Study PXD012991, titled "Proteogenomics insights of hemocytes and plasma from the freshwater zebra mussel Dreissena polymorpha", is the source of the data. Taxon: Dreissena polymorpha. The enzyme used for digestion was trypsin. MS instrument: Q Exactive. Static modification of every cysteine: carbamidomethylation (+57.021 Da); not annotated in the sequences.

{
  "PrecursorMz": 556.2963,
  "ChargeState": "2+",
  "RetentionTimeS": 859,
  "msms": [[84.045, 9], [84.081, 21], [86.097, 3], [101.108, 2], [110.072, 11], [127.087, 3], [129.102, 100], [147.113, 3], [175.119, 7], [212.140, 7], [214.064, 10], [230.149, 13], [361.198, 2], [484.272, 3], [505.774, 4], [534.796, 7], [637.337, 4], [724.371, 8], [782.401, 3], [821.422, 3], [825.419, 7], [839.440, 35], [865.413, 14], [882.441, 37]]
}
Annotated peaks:
ion	m/z
y1 +R	175.119
y5	637.337
y6 +S	724.371
y7 +T	825.419
y8 +G	882.441
y9^2 +K	505.774
b2 +TK	230.149
y8-NH3	865.413
b2-H2O	212.140
Imm-K-NH3	84.081
Imm-K	101.108
Candidate peptides:
  TKGTSSFGK[Carbamyl]R	85%
Modifications: carbamylation on K9
Formula: C46H78N16O16
Precursor error: -0.1 ppm
Explained intensity: 39%
Bond coverage: 6 of 9
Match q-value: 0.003
Taxon: Dreissena polymorpha